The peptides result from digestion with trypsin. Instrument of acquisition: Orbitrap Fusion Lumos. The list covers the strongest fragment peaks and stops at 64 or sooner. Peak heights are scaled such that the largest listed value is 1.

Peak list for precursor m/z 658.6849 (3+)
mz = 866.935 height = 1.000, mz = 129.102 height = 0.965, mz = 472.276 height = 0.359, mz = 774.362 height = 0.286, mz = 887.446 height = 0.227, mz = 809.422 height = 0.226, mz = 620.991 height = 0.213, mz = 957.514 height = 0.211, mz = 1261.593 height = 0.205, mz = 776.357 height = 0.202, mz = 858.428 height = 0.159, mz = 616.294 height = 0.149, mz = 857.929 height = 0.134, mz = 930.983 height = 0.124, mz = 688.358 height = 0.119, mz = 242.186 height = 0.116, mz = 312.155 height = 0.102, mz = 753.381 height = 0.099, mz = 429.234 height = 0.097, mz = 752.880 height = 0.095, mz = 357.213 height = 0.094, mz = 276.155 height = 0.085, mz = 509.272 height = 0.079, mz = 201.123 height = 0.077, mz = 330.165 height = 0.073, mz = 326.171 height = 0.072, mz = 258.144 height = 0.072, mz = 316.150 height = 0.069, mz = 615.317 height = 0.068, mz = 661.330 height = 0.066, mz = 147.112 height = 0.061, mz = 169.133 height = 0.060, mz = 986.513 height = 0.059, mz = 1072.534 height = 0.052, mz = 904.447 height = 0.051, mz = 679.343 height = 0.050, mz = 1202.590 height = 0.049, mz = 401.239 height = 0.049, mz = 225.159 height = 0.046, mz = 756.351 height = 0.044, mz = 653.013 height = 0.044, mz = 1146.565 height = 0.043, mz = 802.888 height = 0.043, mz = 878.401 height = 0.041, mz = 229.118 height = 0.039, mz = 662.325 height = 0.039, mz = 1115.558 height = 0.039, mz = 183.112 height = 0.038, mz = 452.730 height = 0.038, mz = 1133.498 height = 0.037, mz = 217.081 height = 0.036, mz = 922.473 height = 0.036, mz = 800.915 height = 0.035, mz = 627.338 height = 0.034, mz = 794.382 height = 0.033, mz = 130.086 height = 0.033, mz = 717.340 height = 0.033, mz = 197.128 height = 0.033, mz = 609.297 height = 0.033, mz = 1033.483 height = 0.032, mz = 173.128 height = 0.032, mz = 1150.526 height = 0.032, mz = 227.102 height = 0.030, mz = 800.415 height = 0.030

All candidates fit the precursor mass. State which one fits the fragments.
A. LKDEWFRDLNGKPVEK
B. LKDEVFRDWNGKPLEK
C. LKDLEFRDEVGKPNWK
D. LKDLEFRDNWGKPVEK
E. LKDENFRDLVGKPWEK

Answer: D (LKDLEFRDNWGKPVEK). Matched b and y ion counts: 9 for A, 7 for B, 12 for C, 14 for D and 7 for E.

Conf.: 99%
Ion assignments:
y1: 147.112
y2: 276.155
y4: 472.276
y8: 957.514
y9: 1072.534
y11(2+): 688.358
y12(2+): 752.880
y13(2+): 809.422
y14(2+): 866.935
y15(2+): 930.983
y15(3+): 620.991
b2: 242.186
b3: 357.213
b8(2+): 509.272
b13(2+): 800.415
y1-H2O: 129.102
y1-NH3: 130.086
y2-H2O: 258.144
y13-NH3(2+): 800.915
y14-H2O(2+): 857.929
y14-NH3(2+): 858.428
y15-NH3(2+): 922.473
b2-NH3: 225.159
prec-NH3(3+): 653.013
internal PV-CO: 169.133
internal PV: 197.128
internal DL: 229.118
internal PVE: 326.171
y12(2+) iso1: 753.381
Apparently also in the isolation window: ISEVLGTPDEQK, 2+, precursor 658.34. Ions: b2 201.123, b3 330.165, b4 429.234, y5 616.294, y6 717.340, y7 774.362, y8 887.446, y9 986.513, y10 1115.558, y11 1202.590